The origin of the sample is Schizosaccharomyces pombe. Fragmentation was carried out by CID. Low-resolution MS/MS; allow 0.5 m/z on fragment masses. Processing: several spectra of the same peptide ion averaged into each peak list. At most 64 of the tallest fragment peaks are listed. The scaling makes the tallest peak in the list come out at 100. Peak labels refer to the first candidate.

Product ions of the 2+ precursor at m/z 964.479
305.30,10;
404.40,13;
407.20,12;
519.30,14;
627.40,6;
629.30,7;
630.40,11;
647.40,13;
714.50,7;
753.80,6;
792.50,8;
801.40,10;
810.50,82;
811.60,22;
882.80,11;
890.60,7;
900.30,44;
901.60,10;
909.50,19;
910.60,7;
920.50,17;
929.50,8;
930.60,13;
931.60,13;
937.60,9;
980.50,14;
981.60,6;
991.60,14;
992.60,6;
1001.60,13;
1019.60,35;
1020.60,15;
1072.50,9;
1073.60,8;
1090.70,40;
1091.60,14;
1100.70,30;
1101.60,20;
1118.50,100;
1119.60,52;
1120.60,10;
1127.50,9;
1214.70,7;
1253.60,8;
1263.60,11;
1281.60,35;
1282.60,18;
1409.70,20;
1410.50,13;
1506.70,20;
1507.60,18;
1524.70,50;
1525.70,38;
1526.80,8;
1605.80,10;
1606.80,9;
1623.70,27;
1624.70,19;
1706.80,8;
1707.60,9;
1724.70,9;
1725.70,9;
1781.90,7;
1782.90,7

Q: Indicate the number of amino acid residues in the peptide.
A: The peptide has 18 residues.

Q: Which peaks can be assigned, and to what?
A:
| m/z | ion |
|---|---|
| 305.30 | y3 |
| 404.40 | y4 |
| 519.30 | y5 |
| 647.40 | y6 |
| 810.50 | y7 |
| 909.50 | y8 |
| 980.50 | y9 |
| 1127.50 | y10 |
| 1214.70 | y11 |
| 900.30 | y17²⁺ |
| 627.40 | b6 |
| 714.50 | b7 |
| 801.40 | b8 |
| 1019.60 | b10 |
| 1118.50 | b11 |
| 1281.60 | b12 |
| 1409.70 | b13 |
| 1524.70 | b14 |
| 1623.70 | b15 |
| 1724.70 | b16 |
| 629.30 | y6-H2O |
| 630.40 | y6-NH3 |
| 1263.60 | b12-H2O |
| 1506.70 | b14-H2O |
| 1605.80 | b15-H2O |
| 1706.80 | b16-H2O |
| 920.50 | a9 |
| 1253.60 | a12 |
| 811.60 | y7 iso1 |
| 910.60 | y8 iso1 |
| 981.60 | y9 iso1 |
| 1020.60 | b10 iso1 |
| 1119.60 | b11 iso1 |
| 1282.60 | b12 iso1 |
| 1410.50 | b13 iso1 |
| 1507.60 | b14-H2O iso1 |
| 1525.70 | b14 iso1 |
| 1624.70 | b15 iso1 |
| 1725.70 | b16 iso1 |

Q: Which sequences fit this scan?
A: EGRGINSSFAVYQDVTGK
P(correct): 99%

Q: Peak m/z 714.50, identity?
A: m/z 714.50 = b7; the first 7 residues (EGRGINS), charge 1+.